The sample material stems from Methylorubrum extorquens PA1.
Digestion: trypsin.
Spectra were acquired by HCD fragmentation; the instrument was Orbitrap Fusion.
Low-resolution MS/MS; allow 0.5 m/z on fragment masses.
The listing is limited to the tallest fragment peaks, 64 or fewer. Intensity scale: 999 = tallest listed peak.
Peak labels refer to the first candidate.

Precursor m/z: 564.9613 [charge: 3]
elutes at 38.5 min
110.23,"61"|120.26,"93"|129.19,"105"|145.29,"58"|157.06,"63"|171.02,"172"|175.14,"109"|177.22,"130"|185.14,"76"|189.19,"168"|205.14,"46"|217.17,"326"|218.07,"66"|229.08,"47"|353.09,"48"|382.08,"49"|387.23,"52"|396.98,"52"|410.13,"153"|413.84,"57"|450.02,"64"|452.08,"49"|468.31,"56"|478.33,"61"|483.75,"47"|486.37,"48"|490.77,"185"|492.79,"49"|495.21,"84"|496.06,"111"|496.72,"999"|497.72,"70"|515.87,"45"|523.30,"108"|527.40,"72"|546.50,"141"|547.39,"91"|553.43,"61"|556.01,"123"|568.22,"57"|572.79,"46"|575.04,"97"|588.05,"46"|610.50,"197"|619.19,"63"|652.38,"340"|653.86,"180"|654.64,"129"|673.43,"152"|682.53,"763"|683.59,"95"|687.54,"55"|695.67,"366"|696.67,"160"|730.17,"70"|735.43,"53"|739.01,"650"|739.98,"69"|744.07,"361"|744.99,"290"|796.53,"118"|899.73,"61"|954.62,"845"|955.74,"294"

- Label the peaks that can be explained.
  175.14 (y1), 486.37 (y4), 954.62 (y8), 546.50 (y9++), 575.04 (y10++), 610.50 (y11++), 682.53 (y13++), 739.01 (y14++), 796.53 (y15++), 217.17 (b2), 673.43 (y13-H2O++), 189.19 (a2), 653.86 (b13++ or y12++), 110.23 (immonium H), 955.74 (y8 isotope)

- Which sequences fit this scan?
  TDLGSAGHPDQQVVLR
Est. probability: 99%

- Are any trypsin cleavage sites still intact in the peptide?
  Missed cleavages: none.

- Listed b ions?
  b2.

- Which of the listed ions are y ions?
  y1, y4, y8, y9, y10, y11, y13, y14 and y15.